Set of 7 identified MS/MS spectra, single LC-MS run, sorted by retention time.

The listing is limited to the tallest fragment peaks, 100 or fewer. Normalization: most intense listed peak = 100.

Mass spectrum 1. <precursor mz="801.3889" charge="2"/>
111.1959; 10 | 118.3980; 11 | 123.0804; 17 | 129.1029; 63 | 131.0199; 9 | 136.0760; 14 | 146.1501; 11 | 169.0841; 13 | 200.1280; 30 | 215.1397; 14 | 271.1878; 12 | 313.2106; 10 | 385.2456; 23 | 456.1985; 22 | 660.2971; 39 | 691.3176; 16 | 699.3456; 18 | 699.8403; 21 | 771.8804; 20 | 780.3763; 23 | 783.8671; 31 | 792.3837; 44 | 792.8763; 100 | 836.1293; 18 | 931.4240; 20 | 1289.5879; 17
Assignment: RRGATERDGFHNW
Estimated probability: 0.90
Ions assigned: 313.2106 (b2); 456.1985 (y3); 660.2971 (y5); 699.3456 (b12++); 792.3837 (p-H2O++); 792.8763 (p-NH3++); 931.4240 (y7); 1289.5879 (y11)

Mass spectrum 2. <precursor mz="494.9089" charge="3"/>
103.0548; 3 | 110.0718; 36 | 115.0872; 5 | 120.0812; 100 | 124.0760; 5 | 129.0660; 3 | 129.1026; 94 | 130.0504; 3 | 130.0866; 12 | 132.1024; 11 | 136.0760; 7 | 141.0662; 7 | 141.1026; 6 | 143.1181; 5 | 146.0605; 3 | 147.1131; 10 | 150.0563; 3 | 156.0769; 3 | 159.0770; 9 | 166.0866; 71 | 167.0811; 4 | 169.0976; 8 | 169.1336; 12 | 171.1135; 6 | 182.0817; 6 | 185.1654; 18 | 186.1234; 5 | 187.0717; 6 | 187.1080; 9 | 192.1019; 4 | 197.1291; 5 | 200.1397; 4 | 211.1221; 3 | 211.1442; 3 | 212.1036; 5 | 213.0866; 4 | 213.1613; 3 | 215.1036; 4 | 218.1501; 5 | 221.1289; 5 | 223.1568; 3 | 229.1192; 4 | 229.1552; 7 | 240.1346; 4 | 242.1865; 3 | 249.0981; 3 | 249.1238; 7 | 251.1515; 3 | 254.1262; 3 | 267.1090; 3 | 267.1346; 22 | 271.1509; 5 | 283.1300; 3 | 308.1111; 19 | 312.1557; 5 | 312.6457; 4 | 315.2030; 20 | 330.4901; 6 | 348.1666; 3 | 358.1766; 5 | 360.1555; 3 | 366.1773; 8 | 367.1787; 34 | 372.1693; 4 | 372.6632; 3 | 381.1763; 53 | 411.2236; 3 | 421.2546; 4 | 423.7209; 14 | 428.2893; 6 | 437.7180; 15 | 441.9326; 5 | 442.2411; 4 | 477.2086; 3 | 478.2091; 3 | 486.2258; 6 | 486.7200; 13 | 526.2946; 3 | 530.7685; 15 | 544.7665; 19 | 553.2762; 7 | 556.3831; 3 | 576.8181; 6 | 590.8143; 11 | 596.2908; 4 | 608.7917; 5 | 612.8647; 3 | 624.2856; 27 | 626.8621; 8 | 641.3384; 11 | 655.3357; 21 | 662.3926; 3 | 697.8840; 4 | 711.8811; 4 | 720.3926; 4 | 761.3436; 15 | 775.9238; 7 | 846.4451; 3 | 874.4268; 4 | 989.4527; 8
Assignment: NRSHEHIDVQTF
Estimated probability: 0.99
Ions assigned: 110.0718 (immonium H); 120.0812 (immonium F); 166.0866 (y1); 187.1080 (internal-DV-CO); 215.1036 (internal-DV); 223.1568 (internal-HI-CO); 229.1192 (internal-ID); 249.0981 (internal-HE-H2O); 249.1238 (y2-H2O); 251.1515 (internal-HI); 254.1262 (b2-NH3); 267.1090 (internal-HE); 267.1346 (y2); 271.1509 (b2); 312.6457 (b5++); 366.1773 (internal-HID); 372.1693 (b6-H2O++); 372.6632 (b6-NH3++); 381.1763 (b6++); 437.7180 (b7++); 478.2091 (b4-NH3); 486.2258 (b8-H2O++); 486.7200 (b8-NH3++); 544.7665 (b9++); 596.2908 (a5); 608.7917 (b10++); 624.2856 (b5); 761.3436 (b6); 874.4268 (b7); 989.4527 (b8)

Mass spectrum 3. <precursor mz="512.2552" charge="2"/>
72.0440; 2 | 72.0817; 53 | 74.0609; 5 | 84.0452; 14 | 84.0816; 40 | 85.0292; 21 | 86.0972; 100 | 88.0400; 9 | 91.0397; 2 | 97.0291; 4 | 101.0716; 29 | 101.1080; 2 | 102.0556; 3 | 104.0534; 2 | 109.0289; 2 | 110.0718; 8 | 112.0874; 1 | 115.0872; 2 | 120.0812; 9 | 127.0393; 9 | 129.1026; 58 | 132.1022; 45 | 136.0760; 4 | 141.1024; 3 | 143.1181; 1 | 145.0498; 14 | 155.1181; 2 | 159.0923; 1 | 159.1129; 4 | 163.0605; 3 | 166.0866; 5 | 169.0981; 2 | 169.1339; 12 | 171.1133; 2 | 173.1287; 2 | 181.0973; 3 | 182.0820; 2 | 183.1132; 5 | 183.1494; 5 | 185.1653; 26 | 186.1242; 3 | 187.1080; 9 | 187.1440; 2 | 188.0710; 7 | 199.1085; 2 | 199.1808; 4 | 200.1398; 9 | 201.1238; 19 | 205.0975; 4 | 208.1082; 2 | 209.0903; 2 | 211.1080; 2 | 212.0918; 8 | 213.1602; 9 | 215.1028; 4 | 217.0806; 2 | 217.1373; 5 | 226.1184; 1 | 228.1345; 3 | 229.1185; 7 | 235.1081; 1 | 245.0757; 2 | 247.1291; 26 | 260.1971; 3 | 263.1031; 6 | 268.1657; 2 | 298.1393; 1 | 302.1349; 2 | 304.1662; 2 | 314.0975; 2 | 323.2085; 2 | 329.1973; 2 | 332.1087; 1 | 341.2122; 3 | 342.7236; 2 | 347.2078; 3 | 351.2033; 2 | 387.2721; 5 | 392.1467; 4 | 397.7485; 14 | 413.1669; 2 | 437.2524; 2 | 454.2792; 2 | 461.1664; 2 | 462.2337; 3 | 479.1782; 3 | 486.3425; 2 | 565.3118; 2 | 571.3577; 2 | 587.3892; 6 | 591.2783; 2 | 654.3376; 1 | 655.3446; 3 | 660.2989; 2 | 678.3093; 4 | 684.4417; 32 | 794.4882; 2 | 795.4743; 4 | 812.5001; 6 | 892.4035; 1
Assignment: AKFDESVDL
Estimated probability: 0.99
Ions assigned: 72.0817 (immonium V); 84.0452 (immonium E-H2O); 84.0816 (immonium K-NH3); 86.0972 (immonium L/I); 88.0400 (immonium D); 101.1080 (immonium K); 102.0556 (immonium E); 120.0812 (immonium F); 132.1022 (y1); 183.1132 (b2-NH3); 200.1398 (b2); 229.1185 (y2-H2O); 247.1291 (y2); 302.1349 (internal-SVD); 314.0975 (internal-DES-H2O); 329.1973 (b3-H2O); 332.1087 (internal-DES); 347.2078 (b3); 392.1467 (internal-FDE); 462.2337 (b4); 479.1782 (internal-FDES); 591.2783 (b5); 660.2989 (b6-H2O); 678.3093 (b6); 892.4035 (b8)

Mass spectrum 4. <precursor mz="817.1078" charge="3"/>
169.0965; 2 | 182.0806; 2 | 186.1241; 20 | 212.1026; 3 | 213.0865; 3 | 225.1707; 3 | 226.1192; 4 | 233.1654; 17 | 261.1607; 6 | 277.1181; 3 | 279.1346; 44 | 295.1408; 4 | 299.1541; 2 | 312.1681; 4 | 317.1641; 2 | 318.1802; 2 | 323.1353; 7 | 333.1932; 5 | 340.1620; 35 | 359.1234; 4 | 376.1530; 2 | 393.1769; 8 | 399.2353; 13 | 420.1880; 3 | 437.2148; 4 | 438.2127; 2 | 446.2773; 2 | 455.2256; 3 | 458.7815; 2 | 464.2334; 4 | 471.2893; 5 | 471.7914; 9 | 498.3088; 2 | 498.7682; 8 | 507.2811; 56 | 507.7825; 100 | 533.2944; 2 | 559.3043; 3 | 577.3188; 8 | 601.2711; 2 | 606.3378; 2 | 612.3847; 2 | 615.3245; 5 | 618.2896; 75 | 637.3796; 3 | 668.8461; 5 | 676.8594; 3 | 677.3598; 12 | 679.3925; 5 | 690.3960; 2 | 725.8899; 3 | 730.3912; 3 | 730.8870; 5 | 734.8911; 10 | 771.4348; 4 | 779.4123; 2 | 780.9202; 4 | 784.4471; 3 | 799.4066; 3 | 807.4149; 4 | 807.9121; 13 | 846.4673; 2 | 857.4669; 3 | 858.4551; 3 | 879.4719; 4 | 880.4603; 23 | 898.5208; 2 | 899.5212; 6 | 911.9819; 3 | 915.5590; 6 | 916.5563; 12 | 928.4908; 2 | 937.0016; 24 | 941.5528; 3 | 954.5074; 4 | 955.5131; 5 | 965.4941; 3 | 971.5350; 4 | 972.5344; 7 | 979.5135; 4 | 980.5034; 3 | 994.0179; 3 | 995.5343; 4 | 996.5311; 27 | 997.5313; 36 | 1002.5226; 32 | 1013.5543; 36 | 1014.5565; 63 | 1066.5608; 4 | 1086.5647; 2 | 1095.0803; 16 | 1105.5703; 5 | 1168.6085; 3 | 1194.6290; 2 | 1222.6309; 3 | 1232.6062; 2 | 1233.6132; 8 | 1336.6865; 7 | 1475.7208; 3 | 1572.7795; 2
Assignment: IFGKMIEAVARQPEAEGRVGKY
Estimated probability: 0.99
Ions assigned: 182.0806 (y1); 233.1654 (a2); 261.1607 (b2); 317.1641 (internal-GKM); 318.1802 (b3); 333.1932 (internal-FGK); 446.2773 (b4); 464.2334 (internal-FGKM); 559.3043 (b5-H2O); 577.3188 (b5); 679.3925 (y6); 690.3960 (b6); 730.3912 (y20+++); 730.8870 (y13++); 779.4123 (y21+++); 807.4149 (y15-NH3++); 879.4719 (y8); 880.4603 (y16++); 928.4908 (y17-NH3++); 937.0016 (y17++); 971.5350 (b9-H2O); 972.5344 (b9-NH3); 994.0179 (y18-NH3++); 1002.5226 (y18++); 1066.5608 (y19++); 1086.5647 (y20-NH3++); 1095.0803 (y20++); 1105.5703 (y10); 1168.6085 (y21++); 1233.6132 (y11)

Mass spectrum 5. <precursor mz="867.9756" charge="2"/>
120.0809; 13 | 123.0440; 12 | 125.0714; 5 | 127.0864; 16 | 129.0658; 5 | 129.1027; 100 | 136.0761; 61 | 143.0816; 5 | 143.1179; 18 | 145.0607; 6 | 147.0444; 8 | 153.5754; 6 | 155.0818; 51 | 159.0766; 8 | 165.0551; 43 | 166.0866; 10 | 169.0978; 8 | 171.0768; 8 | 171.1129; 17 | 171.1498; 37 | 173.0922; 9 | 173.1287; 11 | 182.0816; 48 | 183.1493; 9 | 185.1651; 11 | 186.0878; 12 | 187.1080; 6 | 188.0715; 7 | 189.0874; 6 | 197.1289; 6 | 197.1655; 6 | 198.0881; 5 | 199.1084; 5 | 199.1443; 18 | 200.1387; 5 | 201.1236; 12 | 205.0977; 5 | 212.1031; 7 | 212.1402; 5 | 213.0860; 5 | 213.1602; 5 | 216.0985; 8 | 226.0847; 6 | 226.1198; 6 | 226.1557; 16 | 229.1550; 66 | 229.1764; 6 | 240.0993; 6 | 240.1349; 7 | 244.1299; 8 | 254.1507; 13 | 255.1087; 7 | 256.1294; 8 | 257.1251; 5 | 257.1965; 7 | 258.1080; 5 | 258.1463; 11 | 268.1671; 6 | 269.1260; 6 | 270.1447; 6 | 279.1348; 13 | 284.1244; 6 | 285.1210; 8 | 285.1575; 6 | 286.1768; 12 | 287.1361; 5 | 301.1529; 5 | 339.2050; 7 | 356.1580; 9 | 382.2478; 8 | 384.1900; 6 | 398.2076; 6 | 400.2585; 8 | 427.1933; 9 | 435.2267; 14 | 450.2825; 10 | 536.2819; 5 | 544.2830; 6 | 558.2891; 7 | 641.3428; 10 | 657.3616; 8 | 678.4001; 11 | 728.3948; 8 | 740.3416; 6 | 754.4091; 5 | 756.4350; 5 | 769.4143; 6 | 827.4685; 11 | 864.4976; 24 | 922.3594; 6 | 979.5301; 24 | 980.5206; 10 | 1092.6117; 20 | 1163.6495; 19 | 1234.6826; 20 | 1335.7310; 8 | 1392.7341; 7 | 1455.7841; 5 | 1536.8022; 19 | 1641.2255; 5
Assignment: VVSGGTAALDSVVERKF
Estimated probability: 0.99
Ions assigned: 120.0809 (immonium F); 166.0866 (y1); 171.1498 (a2); 198.0881 (internal-GGT-H2O); 199.1443 (b2); 216.0985 (internal-GGT); 226.1198 (internal-VSG-H2O); 244.1299 (internal-VSG); 268.1671 (b3-H2O); 286.1768 (b3); 287.1361 (internal-GGTA); 301.1529 (internal-VSGG); 450.2825 (y3); 678.4001 (y5); 756.4350 (b9); 864.4976 (y7); 979.5301 (y8); 1092.6117 (y9); 1163.6495 (y10); 1234.6826 (y11); 1335.7310 (y12); 1392.7341 (y13); 1536.8022 (y15)

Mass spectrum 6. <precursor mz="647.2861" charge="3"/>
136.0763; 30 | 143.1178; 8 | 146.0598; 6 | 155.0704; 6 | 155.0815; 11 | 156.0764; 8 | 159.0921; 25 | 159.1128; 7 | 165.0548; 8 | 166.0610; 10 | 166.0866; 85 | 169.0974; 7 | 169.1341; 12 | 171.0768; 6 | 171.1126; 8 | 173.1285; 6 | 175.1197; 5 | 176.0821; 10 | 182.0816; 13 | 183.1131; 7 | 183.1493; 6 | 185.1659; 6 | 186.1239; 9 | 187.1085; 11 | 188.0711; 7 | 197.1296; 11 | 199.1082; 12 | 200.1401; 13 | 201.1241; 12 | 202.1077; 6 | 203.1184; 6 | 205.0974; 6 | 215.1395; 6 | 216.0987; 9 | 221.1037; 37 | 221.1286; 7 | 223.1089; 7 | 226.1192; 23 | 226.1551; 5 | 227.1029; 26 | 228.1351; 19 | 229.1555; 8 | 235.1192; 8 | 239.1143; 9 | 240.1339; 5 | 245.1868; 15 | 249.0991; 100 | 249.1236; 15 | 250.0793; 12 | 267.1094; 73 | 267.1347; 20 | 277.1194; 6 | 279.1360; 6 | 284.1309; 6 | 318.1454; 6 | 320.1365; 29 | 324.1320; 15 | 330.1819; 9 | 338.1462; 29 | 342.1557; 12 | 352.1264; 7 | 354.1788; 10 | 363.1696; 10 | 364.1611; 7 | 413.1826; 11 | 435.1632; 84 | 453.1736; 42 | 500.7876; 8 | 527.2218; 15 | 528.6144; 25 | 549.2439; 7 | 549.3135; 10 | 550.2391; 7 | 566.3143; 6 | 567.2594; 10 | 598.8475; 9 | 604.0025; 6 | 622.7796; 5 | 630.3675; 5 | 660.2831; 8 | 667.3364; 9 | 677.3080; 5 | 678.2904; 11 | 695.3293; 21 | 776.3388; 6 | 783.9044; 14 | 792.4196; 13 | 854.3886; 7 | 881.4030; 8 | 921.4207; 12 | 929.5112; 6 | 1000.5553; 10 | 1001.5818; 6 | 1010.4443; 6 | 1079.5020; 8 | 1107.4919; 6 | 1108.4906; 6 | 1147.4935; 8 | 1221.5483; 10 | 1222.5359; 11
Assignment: EHADPQQGFHPEWNTF
Estimated probability: 0.99
Ions assigned: 159.0921 (immonium W); 166.0866 (y1); 199.1082 (internal-PE-CO); 205.0974 (internal-GF); 216.0987 (internal-NT); 226.1192 (internal-PQ); 227.1029 (internal-PE); 235.1192 (internal-HP); 239.1143 (a2); 249.0991 (b2-H2O); 249.1236 (y2-H2O); 267.1094 (b2); 267.1347 (y2); 320.1365 (b3-H2O); 324.1320 (internal-HAD); 338.1462 (b3); 342.1557 (internal-GFH); 354.1788 (internal-PQQ); 363.1696 (y3-H2O); 364.1611 (internal-HPE); 413.1826 (internal-PEW); 435.1632 (b4-H2O); 453.1736 (b4); 549.2439 (y4-H2O); 550.2391 (internal-HPEW); 567.2594 (y4); 622.7796 (b11++); 678.2904 (b6); 695.3293 (internal-PQQGFH); 1010.4443 (b9); 1147.4935 (b10)

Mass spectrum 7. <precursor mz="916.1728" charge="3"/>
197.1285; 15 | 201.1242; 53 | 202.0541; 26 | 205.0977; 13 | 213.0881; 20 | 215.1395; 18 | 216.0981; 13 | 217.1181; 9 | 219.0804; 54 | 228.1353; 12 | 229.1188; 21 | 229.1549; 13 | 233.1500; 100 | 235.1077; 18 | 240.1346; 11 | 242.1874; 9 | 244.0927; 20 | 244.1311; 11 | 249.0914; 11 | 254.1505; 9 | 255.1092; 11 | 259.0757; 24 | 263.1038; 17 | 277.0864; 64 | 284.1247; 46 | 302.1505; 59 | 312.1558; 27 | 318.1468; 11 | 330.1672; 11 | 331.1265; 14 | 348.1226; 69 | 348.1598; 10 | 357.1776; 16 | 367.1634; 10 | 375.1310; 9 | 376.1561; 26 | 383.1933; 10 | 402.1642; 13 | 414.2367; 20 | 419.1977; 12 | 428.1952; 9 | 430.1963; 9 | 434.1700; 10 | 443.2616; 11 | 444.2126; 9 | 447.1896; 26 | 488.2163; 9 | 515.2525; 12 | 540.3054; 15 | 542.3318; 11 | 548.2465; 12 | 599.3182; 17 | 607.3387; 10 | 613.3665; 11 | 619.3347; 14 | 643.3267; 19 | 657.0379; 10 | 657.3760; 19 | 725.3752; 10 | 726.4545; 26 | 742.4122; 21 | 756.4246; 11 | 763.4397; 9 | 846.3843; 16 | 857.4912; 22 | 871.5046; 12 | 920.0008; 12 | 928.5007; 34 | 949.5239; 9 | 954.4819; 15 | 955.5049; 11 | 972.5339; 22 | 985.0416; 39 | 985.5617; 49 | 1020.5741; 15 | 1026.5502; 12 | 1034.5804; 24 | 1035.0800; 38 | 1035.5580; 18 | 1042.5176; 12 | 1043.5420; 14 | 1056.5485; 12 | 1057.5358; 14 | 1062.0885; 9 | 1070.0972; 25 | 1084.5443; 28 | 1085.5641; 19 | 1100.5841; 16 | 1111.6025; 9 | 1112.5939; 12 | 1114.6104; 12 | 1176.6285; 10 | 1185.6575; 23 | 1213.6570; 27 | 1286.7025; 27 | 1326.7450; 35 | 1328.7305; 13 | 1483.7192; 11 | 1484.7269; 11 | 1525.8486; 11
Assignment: AVKDKALMDQIIKASQDLVAM[Oxidation]EVTL
Estimated probability: 0.90
Ions assigned: 215.1395 (y2-H2O); 233.1500 (y2); 312.1558 (internal-EVT-H2O); 318.1468 (internal-VAM[Oxidation]); 330.1672 (internal-EVT); 331.1265 (internal-SQD); 348.1226 (internal-AM[Oxidation]E); 357.1776 (internal-DQI); 375.1310 (internal-MDQ); 376.1561 (internal-M[Oxidation]EV); 402.1642 (internal-ASQD); 414.2367 (b4); 443.2616 (internal-KDKA); 444.2126 (internal-SQDL); 447.1896 (internal-VAM[Oxidation]E); 488.2163 (internal-LMDQ); 542.3318 (b5); 607.3387 (b11++); 613.3665 (b6); 726.4545 (b7); 763.4397 (b14++); 857.4912 (b8); 920.0008 (b17-NH3++); 928.5007 (b17++); 955.5049 (b9-NH3); 972.5339 (b9); 985.0416 (b18++); 1034.5804 (b19++); 1035.0800 (b19++ 13C); 1070.0972 (b20++); 1100.5841 (b10); 1213.6570 (b11); 1326.7450 (b12)

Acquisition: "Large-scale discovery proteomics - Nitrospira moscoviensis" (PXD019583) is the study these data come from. The origin of the sample is Nitrospira moscoviensis. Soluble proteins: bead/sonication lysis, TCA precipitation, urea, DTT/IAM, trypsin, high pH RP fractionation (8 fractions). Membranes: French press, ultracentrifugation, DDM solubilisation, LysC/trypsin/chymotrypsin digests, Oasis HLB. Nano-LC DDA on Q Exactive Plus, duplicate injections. Sample details: strain: M-1; genome: NZ_CP011801.1; material: cells; medium: NOB mineral salts medium with nitrite; setting: membrane bioreactor, steady state; extract: membrane protein fraction (DDM solubilised). Protein cleavage by chymotrypsin.